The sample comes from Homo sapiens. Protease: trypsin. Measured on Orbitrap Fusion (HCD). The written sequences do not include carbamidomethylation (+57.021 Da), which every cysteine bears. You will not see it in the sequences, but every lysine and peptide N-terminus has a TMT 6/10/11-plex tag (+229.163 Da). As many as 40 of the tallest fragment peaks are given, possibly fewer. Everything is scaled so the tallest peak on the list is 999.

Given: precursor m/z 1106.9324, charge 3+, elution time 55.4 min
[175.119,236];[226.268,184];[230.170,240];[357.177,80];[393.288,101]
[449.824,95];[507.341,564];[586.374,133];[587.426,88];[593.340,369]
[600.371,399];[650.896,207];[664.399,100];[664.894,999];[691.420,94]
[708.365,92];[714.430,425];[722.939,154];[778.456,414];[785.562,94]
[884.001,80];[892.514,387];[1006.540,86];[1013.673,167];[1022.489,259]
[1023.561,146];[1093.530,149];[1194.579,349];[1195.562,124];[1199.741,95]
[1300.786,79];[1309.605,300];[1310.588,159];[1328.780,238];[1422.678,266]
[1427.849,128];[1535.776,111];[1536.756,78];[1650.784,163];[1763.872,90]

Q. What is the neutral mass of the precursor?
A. Using (m/z − 1.00728) × 3, the mass is 3317.775 Da.

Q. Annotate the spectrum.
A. {"175.119": "y1 +R", "593.340": "y5", "708.365": "y6 +D", "1022.489": "y9 +GQE", "1093.530": "y10 +A", "1194.579": "y11 +T", "1309.605": "y12 +D", "1422.678": "y13 +L", "1535.776": "y14 +I", "1650.784": "y15 +D", "1763.872": "y16 +I", "587.426": "b1 +K", "785.562": "b3 +VV", "393.288": "b3++", "449.824": "b4++ +L", "1013.673": "b5 +D", "507.341": "b5++", "1199.741": "b7 +GE", "600.371": "b7++", "1328.780": "b8 +E", "664.894": "b8++", "1427.849": "b9 +V", "714.430": "b9++", "778.456": "b10++ +Q", "892.514": "b12++ +ID", "884.001": "b12-NH3++", "1300.786": "a8", "357.177": "internal EVQ", "230.170": "cleaved tag"}

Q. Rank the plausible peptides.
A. KVVLDGEEVQIDILDTAGQEDYAAIR - 99%

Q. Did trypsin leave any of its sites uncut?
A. After K1; 1 in total.

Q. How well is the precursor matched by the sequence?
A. With a calculated m/z of 1106.9326, the error comes to -0.2 ppm.

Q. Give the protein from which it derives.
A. Ras-related protein Ral-A (RALA, P11233), residues 54 to 79; the same sequence is also encoded elsewhere (other genes: 1).